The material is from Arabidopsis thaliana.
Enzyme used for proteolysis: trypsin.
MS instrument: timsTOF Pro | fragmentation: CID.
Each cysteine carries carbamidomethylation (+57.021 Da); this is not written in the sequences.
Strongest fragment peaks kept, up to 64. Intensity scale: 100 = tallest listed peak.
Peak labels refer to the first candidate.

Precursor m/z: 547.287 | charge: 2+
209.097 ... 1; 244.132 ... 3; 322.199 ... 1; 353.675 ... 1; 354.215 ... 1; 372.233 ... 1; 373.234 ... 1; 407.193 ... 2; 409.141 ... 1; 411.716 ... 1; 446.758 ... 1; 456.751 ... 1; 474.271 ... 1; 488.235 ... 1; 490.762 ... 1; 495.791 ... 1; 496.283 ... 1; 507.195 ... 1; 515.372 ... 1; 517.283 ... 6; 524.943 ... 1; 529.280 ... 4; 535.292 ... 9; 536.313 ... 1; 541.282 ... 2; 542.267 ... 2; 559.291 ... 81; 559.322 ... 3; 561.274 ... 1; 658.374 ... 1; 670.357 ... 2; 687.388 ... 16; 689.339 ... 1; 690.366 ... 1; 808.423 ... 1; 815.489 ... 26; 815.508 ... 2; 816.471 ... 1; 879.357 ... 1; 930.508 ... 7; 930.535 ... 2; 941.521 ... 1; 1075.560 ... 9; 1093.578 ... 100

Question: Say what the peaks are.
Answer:
559.291 → y5
687.388 → y6
815.489 → y7
930.508 → y8
407.193 → b3
535.292 → b4
541.282 → y5-18
542.267 → y5-17
670.357 → y6-17
456.751 → y8-18^2+
517.283 → b4-18
1093.578 → precursor
244.132 → internal DK

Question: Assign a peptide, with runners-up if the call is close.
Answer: YDKKPESAR (prob. 99%)

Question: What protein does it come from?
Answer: V-type proton ATPase subunit H (VHA-H, Q9LX65), residues 38 to 46 (other genes whose proteins hold it: 6).

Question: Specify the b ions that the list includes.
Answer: b3 and b4.

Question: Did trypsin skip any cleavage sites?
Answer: Yes: after K3 (1 in all).